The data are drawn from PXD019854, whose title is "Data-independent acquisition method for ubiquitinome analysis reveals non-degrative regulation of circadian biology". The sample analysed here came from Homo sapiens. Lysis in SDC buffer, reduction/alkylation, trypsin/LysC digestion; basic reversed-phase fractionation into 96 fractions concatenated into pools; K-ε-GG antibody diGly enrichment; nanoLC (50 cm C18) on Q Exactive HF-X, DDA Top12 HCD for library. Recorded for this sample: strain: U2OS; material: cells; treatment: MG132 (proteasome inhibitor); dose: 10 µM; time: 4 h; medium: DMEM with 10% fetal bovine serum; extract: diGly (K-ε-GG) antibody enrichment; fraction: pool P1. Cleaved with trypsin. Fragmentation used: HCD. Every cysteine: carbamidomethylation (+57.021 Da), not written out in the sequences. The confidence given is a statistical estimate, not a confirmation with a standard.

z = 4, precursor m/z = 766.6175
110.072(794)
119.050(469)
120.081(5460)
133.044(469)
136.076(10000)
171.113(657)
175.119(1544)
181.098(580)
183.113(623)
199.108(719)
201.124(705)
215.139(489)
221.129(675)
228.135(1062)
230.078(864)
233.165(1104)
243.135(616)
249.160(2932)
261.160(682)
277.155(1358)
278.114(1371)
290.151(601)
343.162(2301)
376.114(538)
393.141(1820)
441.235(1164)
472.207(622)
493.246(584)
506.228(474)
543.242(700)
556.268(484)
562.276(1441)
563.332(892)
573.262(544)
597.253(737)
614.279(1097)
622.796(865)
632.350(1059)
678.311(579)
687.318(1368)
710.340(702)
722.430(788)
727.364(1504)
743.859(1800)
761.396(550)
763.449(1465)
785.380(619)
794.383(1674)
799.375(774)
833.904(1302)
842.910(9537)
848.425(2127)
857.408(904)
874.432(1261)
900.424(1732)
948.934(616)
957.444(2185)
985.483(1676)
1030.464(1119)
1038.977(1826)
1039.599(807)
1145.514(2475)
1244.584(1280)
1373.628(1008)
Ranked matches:
- INDLEAAFIYNDPTLEVCHSESK(+114.04)QR [99%]
Mods: a diglycine remnant of ubiquitin on K23 | Molecular formula: C131H203N37O46S | Calculated monoisotopic mass: 3062.4404 Da | Error: +0.2 ppm | Observed mass: 3062.441 Da
Peak annotations:
110.072(794) (imm(H))
119.050(469) (none)
120.081(5460) (imm(F))
133.044(469) (imm(C(cam)))
136.076(10000) (imm(Y))
171.113(657) (int(PT-CO))
175.119(1544) (y1)
181.098(580) (int(PT-H2O))
183.113(623) (none)
199.108(719) (int(PT))
201.124(705) (none)
215.139(489) (int(TL))
221.129(675) (none)
228.135(1062) (b2)
230.078(864) (int(ND))
233.165(1104) (int(FI-CO))
243.135(616) (int(LE))
249.160(2932) (int(IY-CO))
261.160(682) (int(FI))
277.155(1358) (int(IY))
278.114(1371) (int(YN))
290.151(601) (int(AAF))
343.162(2301) (b3)
376.114(538) (none)
393.141(1820) (int(YND))
441.235(1164) (int(PTLE))
472.207(622) (int(NDLE))
493.246(584) (y7^2)
506.228(474) (int(IYND))
543.242(700) (none)
556.268(484) (none)
562.276(1441) (y13^3)
563.332(892) (none)
573.262(544) (y8^2)
597.253(737) (none)
614.279(1097) (y9-NH3^2)
622.796(865) (y9^2)
632.350(1059) (y4)
678.311(579) (y10-H2O^2)
687.318(1368) (y10^2)
710.340(702) (b7-NH3)
722.430(788) (none)
727.364(1504) (b7)
743.859(1800) (y11^2)
761.396(550) (y5)
763.449(1465) (none)
785.380(619) (y12-H2O^2)
794.383(1674) (y12^2)
799.375(774) (none)
833.904(1302) (y13-H2O^2)
842.910(9537) (y13^2)
848.425(2127) (y6)
857.408(904) (b8-NH3)
874.432(1261) (b8)
900.424(1732) (y14^2)
948.934(616) (y15-NH3^2)
957.444(2185) (y15^2)
985.483(1676) (y7)
1030.464(1119) (y16-NH3^2)
1038.977(1826) (y16^2)
1039.599(807) (none)
1145.514(2475) (y8)
1244.584(1280) (y9)
1373.628(1008) (y10)